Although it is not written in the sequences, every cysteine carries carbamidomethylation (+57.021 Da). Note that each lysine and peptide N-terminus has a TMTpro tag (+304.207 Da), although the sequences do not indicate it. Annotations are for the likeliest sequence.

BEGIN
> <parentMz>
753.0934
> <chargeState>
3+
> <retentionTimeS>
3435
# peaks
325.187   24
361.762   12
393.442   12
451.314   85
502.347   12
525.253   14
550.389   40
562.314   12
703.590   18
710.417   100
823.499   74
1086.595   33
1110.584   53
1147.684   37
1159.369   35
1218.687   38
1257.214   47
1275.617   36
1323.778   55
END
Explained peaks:
y1 +K 451.314
y2 +V 550.389
y3 +C 710.417
y4 +L 823.499
y7 +PLN 1147.684
b7 1110.584
int(NPL) 325.187
Candidate: RTFDATNPLNLCVK
Reliability: 90%
Mods: only the fixed ones
Calculated monoisotopic mass: 2256.2546 Da
Matched intensity: 56%
Precursor neutral mass: 2256.258 Da

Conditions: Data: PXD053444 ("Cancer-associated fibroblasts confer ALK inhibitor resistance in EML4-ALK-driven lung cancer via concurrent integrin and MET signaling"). Sample from Homo sapiens. Recorded for this sample: run type: fraction series; extract: whole proteome (no phospho-enrichment); tmt channels: vehicle (DMSO) or ALK inhibitor (AL1), monoculture or coculture with fibroblasts, 4 replicates each; fraction: 23. Proteolytic enzyme: trypsin. The instrument in this experiment was Q Exactive.